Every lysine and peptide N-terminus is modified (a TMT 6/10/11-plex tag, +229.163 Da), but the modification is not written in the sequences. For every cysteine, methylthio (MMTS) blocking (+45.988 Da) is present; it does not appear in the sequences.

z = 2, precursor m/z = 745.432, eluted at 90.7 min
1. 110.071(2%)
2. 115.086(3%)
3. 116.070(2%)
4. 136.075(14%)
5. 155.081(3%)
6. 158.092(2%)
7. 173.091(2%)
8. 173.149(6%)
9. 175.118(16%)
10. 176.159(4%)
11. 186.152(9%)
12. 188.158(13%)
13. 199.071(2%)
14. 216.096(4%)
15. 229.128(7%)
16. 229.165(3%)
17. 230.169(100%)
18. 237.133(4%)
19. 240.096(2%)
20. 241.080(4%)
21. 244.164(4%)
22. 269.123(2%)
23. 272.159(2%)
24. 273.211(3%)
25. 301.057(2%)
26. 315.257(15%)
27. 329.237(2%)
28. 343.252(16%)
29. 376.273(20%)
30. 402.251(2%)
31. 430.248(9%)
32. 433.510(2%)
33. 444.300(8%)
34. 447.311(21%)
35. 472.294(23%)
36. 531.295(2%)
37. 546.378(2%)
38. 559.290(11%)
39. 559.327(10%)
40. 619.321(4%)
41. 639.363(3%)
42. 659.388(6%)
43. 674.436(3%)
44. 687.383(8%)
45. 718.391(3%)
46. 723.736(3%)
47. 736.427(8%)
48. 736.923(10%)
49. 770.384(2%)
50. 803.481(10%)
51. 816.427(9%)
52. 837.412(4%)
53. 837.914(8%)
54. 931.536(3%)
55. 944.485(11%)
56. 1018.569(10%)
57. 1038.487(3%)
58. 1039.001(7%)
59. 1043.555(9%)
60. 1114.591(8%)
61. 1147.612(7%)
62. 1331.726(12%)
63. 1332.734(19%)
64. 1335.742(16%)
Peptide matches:
- IESQEQVAK: very high, 99%
PTMs: only the fixed ones
Elemental formula: C59[13C]8H114N14[15N]2O21
Explained intensity: 58%
Bonds covered: 8 of 8
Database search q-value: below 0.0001
Protein: E3 ubiquitin-protein ligase TRIM56 (Trim56, A6J044)
Protein positions: 295-303
Species: Rattus norvegicus
Fragment annotation:
1. 110.071(2%) <unassigned>
2. 115.086(3%) <unassigned>
3. 116.070(2%) <unassigned>
4. 136.075(14%) <unassigned>
5. 155.081(3%) <unassigned>
6. 158.092(2%) <unassigned>
7. 173.091(2%) <unassigned>
8. 173.149(6%) <unassigned>
9. 175.118(16%) <unassigned>
10. 176.159(4%) <unassigned>
11. 186.152(9%) <unassigned>
12. 188.158(13%) <unassigned>
13. 199.071(2%) <unassigned>
14. 216.096(4%) <unassigned>
15. 229.128(7%) <unassigned>
16. 229.165(3%) <unassigned>
17. 230.169(100%) <whole tag>
18. 237.133(4%) <unassigned>
19. 240.096(2%) <unassigned>
20. 241.080(4%) <unassigned>
21. 244.164(4%) <unassigned>
22. 269.123(2%) <unassigned>
23. 272.159(2%) <unassigned>
24. 273.211(3%) <unassigned>
25. 301.057(2%) <unassigned>
26. 315.257(15%) <a1>
27. 329.237(2%) <unassigned>
28. 343.252(16%) <b1>
29. 376.273(20%) <y1>
30. 402.251(2%) <unassigned>
31. 430.248(9%) <unassigned>
32. 433.510(2%) <unassigned>
33. 444.300(8%) <a2>
34. 447.311(21%) <y2>
35. 472.294(23%) <b2>
36. 531.295(2%) <unassigned>
37. 546.378(2%) <y3>
38. 559.290(11%) <unassigned>
39. 559.327(10%) <b3>
40. 619.321(4%) <unassigned>
41. 639.363(3%) <unassigned>
42. 659.388(6%) <a4>
43. 674.436(3%) <y4>
44. 687.383(8%) <b4>
45. 718.391(3%) <unassigned>
46. 723.736(3%) <unassigned>
47. 736.427(8%) <prec-H2O 2+>
48. 736.923(10%) <prec-NH3 2+>
49. 770.384(2%) <unassigned>
50. 803.481(10%) <y5>
51. 816.427(9%) <b5>
52. 837.412(4%) <unassigned>
53. 837.914(8%) <unassigned>
54. 931.536(3%) <y6>
55. 944.485(11%) <b6>
56. 1018.569(10%) <y7>
57. 1038.487(3%) <unassigned>
58. 1039.001(7%) <unassigned>
59. 1043.555(9%) <b7>
60. 1114.591(8%) <b8>
61. 1147.612(7%) <y8>
62. 1331.726(12%) <unassigned>
63. 1332.734(19%) <unassigned>
64. 1335.742(16%) <unassigned>

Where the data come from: Species in the dataset: Mus musculus and Rattus norvegicus. Protein digestion was performed with trypsin. The instrument was Q Exactive HF.